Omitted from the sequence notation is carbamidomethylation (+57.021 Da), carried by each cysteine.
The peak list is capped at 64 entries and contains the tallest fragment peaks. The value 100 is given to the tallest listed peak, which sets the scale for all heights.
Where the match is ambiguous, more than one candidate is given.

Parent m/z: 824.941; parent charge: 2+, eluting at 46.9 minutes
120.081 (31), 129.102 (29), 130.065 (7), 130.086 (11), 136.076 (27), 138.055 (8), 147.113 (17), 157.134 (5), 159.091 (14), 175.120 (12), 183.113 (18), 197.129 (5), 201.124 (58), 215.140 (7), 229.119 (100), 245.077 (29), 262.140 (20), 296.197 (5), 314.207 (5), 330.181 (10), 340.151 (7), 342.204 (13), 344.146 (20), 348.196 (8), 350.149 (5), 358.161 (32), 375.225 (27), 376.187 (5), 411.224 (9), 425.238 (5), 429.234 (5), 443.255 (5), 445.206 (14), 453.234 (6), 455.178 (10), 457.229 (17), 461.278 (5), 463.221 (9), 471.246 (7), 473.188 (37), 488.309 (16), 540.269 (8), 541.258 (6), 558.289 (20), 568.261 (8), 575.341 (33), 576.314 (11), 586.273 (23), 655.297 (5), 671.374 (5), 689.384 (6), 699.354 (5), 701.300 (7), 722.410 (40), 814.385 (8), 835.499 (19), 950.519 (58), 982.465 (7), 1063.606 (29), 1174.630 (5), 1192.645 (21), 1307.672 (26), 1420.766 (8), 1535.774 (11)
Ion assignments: 147.113 -> y1, 262.140 -> y2, 375.225 -> y3, 488.309 -> y4, 575.341 -> y5, 722.410 -> y6, 835.499 -> y7, 950.519 -> y8, 1063.606 -> y9, 1192.645 -> y10, 1307.672 -> y11, 1420.766 -> y12, 1535.774 -> y13, 229.119 -> b2, 342.204 -> b3, 457.229 -> b4, 586.273 -> b5, 699.354 -> b6, 814.385 -> b7, 129.102 -> y1-H2O, 130.086 -> y1-NH3, 1174.630 -> y10-H2O, 568.261 -> b5-H2O, 201.124 -> a2, 314.207 -> a3, 429.234 -> a4, 245.077 -> DE internal, 340.151 -> LDE-H2O internal, 344.146 -> DLD internal, 358.161 -> LDE internal, 376.187 -> DIF internal, 461.278 -> IFSL internal, 463.221 -> DIFS internal, 471.246 -> LDEI internal, 473.188 -> DLDE internal, 120.081 -> immonium F
Peptide call: IDLDEIDIFSLLDK 0.99
Calculated monoisotopic mass: 1647.8607 Da
Bond coverage: 13 of 13
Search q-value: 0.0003
Order not fixed by the main ion series: none

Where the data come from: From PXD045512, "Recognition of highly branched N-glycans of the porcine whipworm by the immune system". The sample was obtained from Trichuris suis. Digest: trypsin. Measurements were performed with Q Exactive as the instrument.